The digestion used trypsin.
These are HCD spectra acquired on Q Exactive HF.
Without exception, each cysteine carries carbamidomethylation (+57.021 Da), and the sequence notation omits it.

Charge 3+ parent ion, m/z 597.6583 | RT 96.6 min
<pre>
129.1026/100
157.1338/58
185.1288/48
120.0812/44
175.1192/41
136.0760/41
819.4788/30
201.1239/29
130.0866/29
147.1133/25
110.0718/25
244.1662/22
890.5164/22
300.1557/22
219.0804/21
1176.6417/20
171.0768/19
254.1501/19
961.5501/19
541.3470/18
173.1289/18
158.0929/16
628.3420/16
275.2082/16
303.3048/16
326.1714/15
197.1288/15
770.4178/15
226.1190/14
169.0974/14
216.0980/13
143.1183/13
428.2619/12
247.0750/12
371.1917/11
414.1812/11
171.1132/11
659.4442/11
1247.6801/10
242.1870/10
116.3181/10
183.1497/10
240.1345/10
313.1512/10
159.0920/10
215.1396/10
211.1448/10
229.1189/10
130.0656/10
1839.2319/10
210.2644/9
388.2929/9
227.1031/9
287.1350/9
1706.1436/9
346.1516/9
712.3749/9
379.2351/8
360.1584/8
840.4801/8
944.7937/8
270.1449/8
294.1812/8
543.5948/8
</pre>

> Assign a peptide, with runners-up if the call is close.
LALDMATNAACASLLKK (confidence 0.99)

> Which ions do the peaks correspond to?
y(1)-H2O 129.1026
y(1)-NH3 130.0866
y(1) 147.1133
a(2) 157.1338
b(2) 185.1288
y(2) 275.2082
int. ATN 287.1350
int. ALD 300.1557
int. LDM 360.1584
y(3) 388.2929
y(6) 659.4442
y(7) 819.4788
y(8) 890.5164
y(9) 961.5501
y(11) 1176.6417
y(12) 1247.6801

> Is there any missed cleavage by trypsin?
Cleavage was missed after K16, for a total of 1.

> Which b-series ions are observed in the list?
b2.